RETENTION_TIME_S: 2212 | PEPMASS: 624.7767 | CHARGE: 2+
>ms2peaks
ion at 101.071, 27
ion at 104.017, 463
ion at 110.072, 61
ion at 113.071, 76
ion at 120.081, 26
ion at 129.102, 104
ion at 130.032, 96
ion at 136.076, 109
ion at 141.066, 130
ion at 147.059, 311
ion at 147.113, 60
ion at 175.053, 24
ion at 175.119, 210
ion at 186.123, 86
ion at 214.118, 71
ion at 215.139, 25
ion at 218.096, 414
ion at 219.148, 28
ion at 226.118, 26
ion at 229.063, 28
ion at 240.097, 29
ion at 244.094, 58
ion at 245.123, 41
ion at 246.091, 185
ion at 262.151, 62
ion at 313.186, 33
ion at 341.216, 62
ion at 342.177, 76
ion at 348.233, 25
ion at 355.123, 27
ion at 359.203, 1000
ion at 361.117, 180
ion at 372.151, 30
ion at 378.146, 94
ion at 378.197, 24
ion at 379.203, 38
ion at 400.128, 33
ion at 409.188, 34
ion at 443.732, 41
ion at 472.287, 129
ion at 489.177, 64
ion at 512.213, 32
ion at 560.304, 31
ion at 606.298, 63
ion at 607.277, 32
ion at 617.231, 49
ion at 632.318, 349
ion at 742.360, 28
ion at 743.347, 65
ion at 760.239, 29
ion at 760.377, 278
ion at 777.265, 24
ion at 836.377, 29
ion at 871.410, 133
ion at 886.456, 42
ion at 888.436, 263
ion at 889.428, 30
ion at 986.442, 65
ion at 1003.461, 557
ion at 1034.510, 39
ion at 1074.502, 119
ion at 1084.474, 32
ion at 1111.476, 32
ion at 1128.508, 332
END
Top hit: C[Propionamide]ADQQC[Carbamidomethyl]IPSR (highly likely, 90%)
Modified residues: propionamide on C1 and carbamidomethylation on C6
Elemental formula: C48H81N17O18S2
Calculated monoisotopic mass: 1247.5387 Da
Precursor error: +0.1 ppm
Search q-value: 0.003
Source protein: Low-density lipoprotein receptor-related protein 2 (Lrp2, A2ARV4)
Organism: Mus musculus
Residues whose order the peaks leave open: none
Ion assignments: 359.203 -> y3; 1003.461 -> y8; 218.096 -> a2; 632.318 -> y5; 147.059 -> a1; 760.377 -> y6; 888.436 -> y7; 175.119 -> y1; 246.091 -> b2; 361.117 -> b3; 871.410 -> y7-17; 472.287 -> y4; 1074.502 -> y9; 342.177 -> y3-17; 743.347 -> y6-17; 986.442 -> y8-17; 489.177 -> b4; 262.151 -> y2; 244.094 -> int. DQ; 617.231 -> b5; 245.123 -> y2-17; 372.151 -> int. DQQ; 760.239 -> b6-17; 742.360 -> y6-18; 101.071 -> imm. Q; 777.265 -> b6

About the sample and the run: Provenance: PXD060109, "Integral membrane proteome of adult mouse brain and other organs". Derived from Mus musculus. Sample conditions: genotype: wild type; material: kidney; extract: integral membrane fraction (carbonate-extracted); time: adult. The digestion used trypsin.